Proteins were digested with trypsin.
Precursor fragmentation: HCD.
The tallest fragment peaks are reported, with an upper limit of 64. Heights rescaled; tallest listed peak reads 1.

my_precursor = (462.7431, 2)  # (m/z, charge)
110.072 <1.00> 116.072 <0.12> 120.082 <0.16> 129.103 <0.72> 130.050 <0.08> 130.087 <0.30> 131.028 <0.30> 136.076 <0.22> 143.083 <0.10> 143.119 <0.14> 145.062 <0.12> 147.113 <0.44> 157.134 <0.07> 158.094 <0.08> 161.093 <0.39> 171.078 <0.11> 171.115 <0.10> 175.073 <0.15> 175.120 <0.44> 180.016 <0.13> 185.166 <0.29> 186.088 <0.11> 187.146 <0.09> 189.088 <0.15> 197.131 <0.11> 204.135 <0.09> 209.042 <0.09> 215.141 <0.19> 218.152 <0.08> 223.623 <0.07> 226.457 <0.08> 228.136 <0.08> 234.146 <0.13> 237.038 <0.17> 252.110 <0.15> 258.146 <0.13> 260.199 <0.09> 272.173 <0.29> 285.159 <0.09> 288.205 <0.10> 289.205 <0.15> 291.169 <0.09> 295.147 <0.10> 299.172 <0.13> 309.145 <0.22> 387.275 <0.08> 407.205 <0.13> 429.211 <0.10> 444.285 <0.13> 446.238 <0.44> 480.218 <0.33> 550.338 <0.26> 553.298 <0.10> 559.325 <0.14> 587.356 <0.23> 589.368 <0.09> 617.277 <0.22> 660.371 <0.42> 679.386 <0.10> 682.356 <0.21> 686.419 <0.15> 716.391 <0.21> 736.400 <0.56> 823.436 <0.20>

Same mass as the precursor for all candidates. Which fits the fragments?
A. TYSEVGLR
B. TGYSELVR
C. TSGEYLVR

C. b and y ions matched to peaks: 5 for A, 3 for B and 7 for C.

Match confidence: 99%
Peak labels:
imm(Y)	136.076
y(1)-17	158.094
a(2)	161.093
b(2)-18	171.078
y(1)	175.120
b(2)	189.088
y(3)	387.275
y(4)	550.338
y(5)	679.386
y(6)	736.400
y(7)	823.436